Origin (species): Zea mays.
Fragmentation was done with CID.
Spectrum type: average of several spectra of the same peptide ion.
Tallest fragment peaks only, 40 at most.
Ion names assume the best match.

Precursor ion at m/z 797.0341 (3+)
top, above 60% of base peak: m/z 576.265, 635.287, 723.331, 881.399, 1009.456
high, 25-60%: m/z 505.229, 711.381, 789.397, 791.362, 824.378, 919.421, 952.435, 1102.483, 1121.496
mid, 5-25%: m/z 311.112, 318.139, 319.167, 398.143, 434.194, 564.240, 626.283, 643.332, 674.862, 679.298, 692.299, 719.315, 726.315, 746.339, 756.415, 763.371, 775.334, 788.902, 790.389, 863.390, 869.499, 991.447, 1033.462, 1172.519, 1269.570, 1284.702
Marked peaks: 319.167 = y3; 434.194 = y4; 505.229 = y5; 576.265 = y6; 723.331 = y7; 824.378 = y8; 881.399 = y9; 952.435 = y10; 1009.456 = y11; 1172.519 = y12; 1269.570 = y13; 635.287 = y13(2+); 564.240 = b5; 692.299 = b6; 791.362 = b7; 919.421 = b8; 1033.462 = b10; 863.390 = y9-18; 991.447 = y11-18; 626.283 = y13-18(2+); 1102.483 = b11-18; 763.371 = a7; 318.139 = internal PYG
Peptide: LFGMDQVQGGSPYGAGTFAADGSR [0.99]
Explained intensity: 75%
Backbone bonds with an ion: 16 of 23
Stretches of unproven order: L1-D5, G22-R24